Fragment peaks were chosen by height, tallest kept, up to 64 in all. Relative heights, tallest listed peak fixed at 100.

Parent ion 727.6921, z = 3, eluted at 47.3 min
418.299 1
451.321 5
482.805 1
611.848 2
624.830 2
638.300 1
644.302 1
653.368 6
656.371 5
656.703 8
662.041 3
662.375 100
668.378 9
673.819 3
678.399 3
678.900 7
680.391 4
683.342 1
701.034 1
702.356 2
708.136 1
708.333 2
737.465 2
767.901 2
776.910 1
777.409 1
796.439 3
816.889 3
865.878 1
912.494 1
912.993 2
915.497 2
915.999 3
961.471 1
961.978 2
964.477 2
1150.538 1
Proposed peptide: [TMTpro]-IIHS[Phospho]AREET[Phospho]NDK[TMTpro]
Confidence: very strong
Formula: C74[13C]14H149N21[15N]4O34P2
Monoisotopic mass: 2180.0525 Da
Error: +0.9 ppm
Matched intensity: 66%
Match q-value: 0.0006
Neutral mass: 2180.054 Da
Peaks accounted for: b1 (418.299), y1 (451.321), b6-H3PO4²⁺ (482.805), b8-H3PO4²⁺ (611.848), y8-H3PO4²⁺ (624.830), y7²⁺ (638.300), y3-H2O (662.375), y8²⁺ (673.819), y3 (680.391), b9-H3PO4²⁺ (702.356), y9-H3PO4²⁺ (708.333), b4-H3PO4 (737.465), b11-H3PO4²⁺ (816.889), b11²⁺ (865.878)

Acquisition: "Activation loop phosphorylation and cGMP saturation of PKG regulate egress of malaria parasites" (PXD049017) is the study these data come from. The sample material stems from Plasmodium falciparum 3D7. Sample conditions: strain: 3D7; material: schizonts; treatment: compound 2 for 2 h then washout for 15 min; extract: phosphopeptides (SMOAC TiO2 and Fe-NTA), high pH reversed-phase fraction; tmt mix: PKG-GFP control, pkg T695A and pkg T695E lines (rapamycin treated), 3 biological x 2 technical replicates; fraction: 4. The peptides result from digestion with trypsin. MS2 spectra: CID, acquired on Orbitrap Eclipse.